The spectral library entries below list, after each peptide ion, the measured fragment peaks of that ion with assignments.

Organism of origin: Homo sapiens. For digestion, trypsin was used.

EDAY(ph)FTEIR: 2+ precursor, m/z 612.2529
213.11 Th / 18, 216.04 Th / 26 Y(ph) immonium, 298.10 Th / 15 b3-H2O, 326.19 Th / 14, 342.20 Th / 14, 363.10 Th / 15
363.11 Th / 18, 417.24 Th / 44 y3, 430.09 Th / 21, 462.16 Th / 15, 480.15 Th / 15, 490.22 Th / 16 y7^2
490.71 Th / 13, 517.11 Th / 17, 518.29 Th / 41 y4, 520.30 Th / 15, 523.12 Th / 62, 528.24 Th / 13
547.73 Th / 13 y8^2, 549.10 Th / 13, 554.83 Th / 17, 560.15 Th / 18, 573.82 Th / 14, 593.31 Th / 18
595.32 Th / 16, 603.74 Th / 14 p-NH3^2, 641.32 Th / 17, 665.36 Th / 100 y5, 700.32 Th / 14, 752.54 Th / 21
800.45 Th / 15, 801.45 Th / 17, 869.57 Th / 18, 897.51 Th / 48, 898.51 Th / 50, 899.61 Th / 19
908.37 Th / 13, 908.39 Th / 18 y6, 941.41 Th / 16, 1119.54 Th / 14
ID confidence: very strong